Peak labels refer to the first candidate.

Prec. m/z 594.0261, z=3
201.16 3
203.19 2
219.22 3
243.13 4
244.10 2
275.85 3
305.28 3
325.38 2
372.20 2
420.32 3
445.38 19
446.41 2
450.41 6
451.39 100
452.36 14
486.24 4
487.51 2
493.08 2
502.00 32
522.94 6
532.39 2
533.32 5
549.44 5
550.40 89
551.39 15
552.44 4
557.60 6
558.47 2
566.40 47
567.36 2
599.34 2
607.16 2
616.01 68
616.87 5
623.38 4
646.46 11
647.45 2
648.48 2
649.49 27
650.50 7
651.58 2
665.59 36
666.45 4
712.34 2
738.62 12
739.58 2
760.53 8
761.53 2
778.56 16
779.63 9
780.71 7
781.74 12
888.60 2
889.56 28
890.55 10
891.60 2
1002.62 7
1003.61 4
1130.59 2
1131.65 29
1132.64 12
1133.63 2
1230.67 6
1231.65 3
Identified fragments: 275.85 is y2 2+; 325.38 is y3 2+; 420.32 is b1; 445.38 is b5 2+; 451.39 is y1; 452.36 is y1 isotope; 502.00 is b6 2+; 533.32 is b2; 550.40 is y2; 551.39 is y2 isotope; 566.40 is b7 2+; 616.01 is b8 2+; 646.46 is b3; 647.45 is b3 isotope; 649.49 is y3; 650.50 is y3 isotope; 665.59 is b9 2+; 778.56 is y4; 779.63 is y4 isotope; 889.56 is b5; 890.55 is b5 isotope; 1002.62 is b6; 1131.65 is b7; 1132.64 is b7 isotope; 1230.67 is b8; 1231.65 is b8 isotope
Hits:
- [iTRAQ8plex]-DLLNELEVVK[iTRAQ8plex] (prob. 0.99)
Modifications: an iTRAQ 8-plex tag on the N-terminus and an iTRAQ 8-plex tag on K10; Elemental formula: C66[13C]14H138N18[15N]2O24; Error: -2.2 ppm; Explained intensity: 82%; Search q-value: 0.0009; Measured neutral mass: 1779.056 Da; Residues whose order the peaks leave open: N4-E5

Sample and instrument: Taxonomy: Rattus rattus. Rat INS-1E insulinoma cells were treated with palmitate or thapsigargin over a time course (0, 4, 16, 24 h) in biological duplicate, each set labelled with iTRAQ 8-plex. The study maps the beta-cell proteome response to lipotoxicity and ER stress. Experimental condition: material: INS-1E insulinoma cells; strain: INS-1E. The enzyme used for digestion was trypsin. Note that the data were acquired on LTQ Orbitrap Velos with CID fragmentation. Fragment masses are of low resolution, good to about 0.5 m/z.